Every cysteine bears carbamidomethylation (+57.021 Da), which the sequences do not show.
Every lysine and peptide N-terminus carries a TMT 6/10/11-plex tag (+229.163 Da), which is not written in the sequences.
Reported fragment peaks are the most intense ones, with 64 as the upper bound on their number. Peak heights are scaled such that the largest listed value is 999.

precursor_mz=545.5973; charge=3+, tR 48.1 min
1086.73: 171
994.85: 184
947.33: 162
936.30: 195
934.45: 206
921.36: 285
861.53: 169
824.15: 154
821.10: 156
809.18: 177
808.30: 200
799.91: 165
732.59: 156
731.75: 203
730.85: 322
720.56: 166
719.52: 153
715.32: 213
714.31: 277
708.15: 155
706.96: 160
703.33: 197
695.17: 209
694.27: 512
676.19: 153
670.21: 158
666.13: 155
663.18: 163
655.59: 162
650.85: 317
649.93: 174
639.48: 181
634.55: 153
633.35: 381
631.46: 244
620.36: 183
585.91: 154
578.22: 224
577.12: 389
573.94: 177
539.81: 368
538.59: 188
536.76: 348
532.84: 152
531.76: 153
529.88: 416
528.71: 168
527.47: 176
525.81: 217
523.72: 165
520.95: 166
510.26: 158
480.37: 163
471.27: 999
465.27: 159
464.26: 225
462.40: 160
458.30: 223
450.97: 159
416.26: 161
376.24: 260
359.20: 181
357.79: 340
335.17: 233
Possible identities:
* GYEDGGIHLECR | 99%
Calculated monoisotopic mass: 1633.7721 Da
Precursor error: -1.3 ppm
Intensity explained: 36%
Cleavages seen: 7 of 11
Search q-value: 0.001
Measured neutral mass: 1633.770 Da
Order taken from the database: G1-D4
Matched peaks:
1086.73: 171 = ?
994.85: 184 = ?
947.33: 162 = ?
936.30: 195 = ?
934.45: 206 = ?
921.36: 285 = b7
861.53: 169 = ?
824.15: 154 = ?
821.10: 156 = ?
809.18: 177 = ?
808.30: 200 = b6
799.91: 165 = ?
732.59: 156 = ?
731.75: 203 = ?
730.85: 322 = b11^2+
720.56: 166 = ?
719.52: 153 = ?
715.32: 213 = ?
714.31: 277 = y5
708.15: 155 = ?
706.96: 160 = ?
703.33: 197 = ?
695.17: 209 = b4 M+1
694.27: 512 = b4
676.19: 153 = ?
670.21: 158 = ?
666.13: 155 = ?
663.18: 163 = ?
655.59: 162 = ?
650.85: 317 = b10^2+
649.93: 174 = ?
639.48: 181 = ?
634.55: 153 = ?
633.35: 381 = ?
631.46: 244 = ?
620.36: 183 = ?
585.91: 154 = ?
578.22: 224 = ?
577.12: 389 = y4
573.94: 177 = ?
539.81: 368 = parent-18^3+
538.59: 188 = ?
536.76: 348 = ?
532.84: 152 = ?
531.76: 153 = ?
529.88: 416 = b8^2+
528.71: 168 = ?
527.47: 176 = ?
525.81: 217 = ?
523.72: 165 = ?
520.95: 166 = ?
510.26: 158 = ?
480.37: 163 = ?
471.27: 999 = y8^2+
465.27: 159 = ?
464.26: 225 = y3
462.40: 160 = ?
458.30: 223 = ?
450.97: 159 = ?
416.26: 161 = ?
376.24: 260 = ?
359.20: 181 = ?
357.79: 340 = y5^2+
335.17: 233 = y2

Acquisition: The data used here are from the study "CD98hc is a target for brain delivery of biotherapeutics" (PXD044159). Source species: Homo sapiens. Cleavage enzyme: trypsin. Note that the data were acquired on Orbitrap Fusion with CID fragmentation. Low-resolution MS/MS; allow 0.5 m/z on fragment masses.